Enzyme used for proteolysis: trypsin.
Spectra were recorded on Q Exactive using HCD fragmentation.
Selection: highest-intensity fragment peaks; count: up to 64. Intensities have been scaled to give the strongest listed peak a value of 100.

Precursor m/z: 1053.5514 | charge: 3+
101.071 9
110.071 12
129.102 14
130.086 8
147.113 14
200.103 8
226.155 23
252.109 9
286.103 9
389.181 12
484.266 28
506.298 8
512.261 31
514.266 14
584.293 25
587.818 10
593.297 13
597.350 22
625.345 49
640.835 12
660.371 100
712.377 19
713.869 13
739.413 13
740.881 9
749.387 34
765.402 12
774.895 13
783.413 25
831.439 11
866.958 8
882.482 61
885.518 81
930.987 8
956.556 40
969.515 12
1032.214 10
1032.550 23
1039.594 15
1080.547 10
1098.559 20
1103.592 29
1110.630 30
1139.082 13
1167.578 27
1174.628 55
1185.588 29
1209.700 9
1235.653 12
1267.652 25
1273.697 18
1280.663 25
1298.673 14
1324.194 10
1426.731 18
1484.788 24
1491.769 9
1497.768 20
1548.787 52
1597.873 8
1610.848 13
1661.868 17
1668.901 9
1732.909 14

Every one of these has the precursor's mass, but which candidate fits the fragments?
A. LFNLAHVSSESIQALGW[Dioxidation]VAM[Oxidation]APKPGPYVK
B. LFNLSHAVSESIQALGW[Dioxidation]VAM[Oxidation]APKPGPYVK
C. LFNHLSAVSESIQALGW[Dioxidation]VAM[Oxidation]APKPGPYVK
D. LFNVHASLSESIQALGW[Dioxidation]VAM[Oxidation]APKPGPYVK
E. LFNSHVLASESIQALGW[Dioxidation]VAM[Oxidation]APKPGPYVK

Answer: C

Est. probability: 0.90
Matched peaks: y1 +K at 147.11, y4 +PYV at 506.30, y6 +PG at 660.37, y8 +PK at 885.52, y9 +A at 956.56, y10 +M[Oxidation] at 1103.59, y11 +A at 1174.63, y11^2+ at 587.82, y12 +V at 1273.70, y13 +W[Dioxidation] at 1491.77, y14 +G at 1548.79, y14^2+ at 774.90, y15 +L at 1661.87, y15^2+ at 831.44, y16 +A at 1732.91, y16^2+ at 866.96, y17^2+ +Q at 930.99, y21^2+ at 1139.08, y24^2+ +SAV at 1267.65, y25^2+ +L at 1324.19, b4 at 512.26, b5 +L at 625.35, b6 +S at 712.38, b7 +A at 783.41, b8 +V at 882.48, b9 +S at 969.52, b10 +E at 1098.56, b11 +S at 1185.59, b11^2+ at 593.30, b12 +I at 1298.67, b13 +Q at 1426.73, b13^2+ at 713.87, b14 +A at 1497.77, b14^2+ at 749.39, b15 +L at 1610.85, y1-18 at 129.10, y1-17 at 130.09, y10-64 at 1039.59, y11-64 at 1110.63, y12-64 at 1209.70, y14-64 at 1484.79, y15-64 at 1597.87, y16-64 at 1668.90, y24-64^2+ at 1235.65, b7-18 at 765.40, b10-18 at 1080.55, b11-18 at 1167.58, b11-18^2+ at 584.29, b12-18 at 1280.66, b12-18^2+ at 640.84, b14-17^2+ at 740.88, a4 at 484.27, a5 at 597.35, prec-64^3+ at 1032.21, QA internal at 200.10, PK internal at 226.16, NH internal at 252.11, LGW[Dioxidation] internal at 389.18, PGPYV internal at 514.27, imm Q at 101.07, imm H at 110.07, prec-64^3+ isotope at 1032.55